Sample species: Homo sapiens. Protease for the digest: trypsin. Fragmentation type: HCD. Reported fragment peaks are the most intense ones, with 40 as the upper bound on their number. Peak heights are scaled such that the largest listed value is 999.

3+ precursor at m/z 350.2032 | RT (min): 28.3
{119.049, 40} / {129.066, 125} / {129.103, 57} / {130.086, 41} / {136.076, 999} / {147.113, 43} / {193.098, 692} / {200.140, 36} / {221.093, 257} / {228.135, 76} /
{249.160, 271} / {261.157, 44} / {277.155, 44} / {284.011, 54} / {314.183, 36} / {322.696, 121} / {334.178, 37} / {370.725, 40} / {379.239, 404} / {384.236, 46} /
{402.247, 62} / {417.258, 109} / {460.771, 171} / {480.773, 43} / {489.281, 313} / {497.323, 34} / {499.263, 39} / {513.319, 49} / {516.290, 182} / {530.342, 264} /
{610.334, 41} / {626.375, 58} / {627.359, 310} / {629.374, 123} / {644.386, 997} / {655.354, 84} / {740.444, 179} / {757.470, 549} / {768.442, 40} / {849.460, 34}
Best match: AGYLNLRNK (confident, 99%)
Mods: none
Monoisotopic mass: 1047.5825 Da
Mass error: +5.0 ppm
Share of listed intensity explained: 89%
Backbone bonds with an ion: 8 of 8
Protein match: DCC-interacting protein 13-beta (APPL2, Q8NEU8)
Protein positions: 281-289
Organism: Homo sapiens
Measured neutral mass: 1047.588 Da
Order not shown by the fragments: none
Ions assigned: 136.076 [immonium Y], 644.386 [y5], 193.098 [internal GY-CO], 757.470 [y6], 379.239 [y6++], 489.281 [y8++], 627.359 [y5-NH3], 249.160 [internal YL-CO], 530.342 [y4], 221.093 [internal GY], 740.444 [y6-NH3], 460.771 [y7++], 129.066 [b2], 322.696 [y5++], 417.258 [y3], 228.135 [internal LN], 129.103 [y1-H2O], 513.319 [y4-NH3], 384.236 [internal NLR], 261.157 [y2], 277.155 [internal YL], 147.113 [y1], 480.773 [y8-NH3++], 130.086 [y1-NH3], 370.725 [y6-NH3++], 334.178 [internal GYL], 200.140 [internal LN-CO], 314.183 [y5-NH3++], 497.323 [internal LNLR]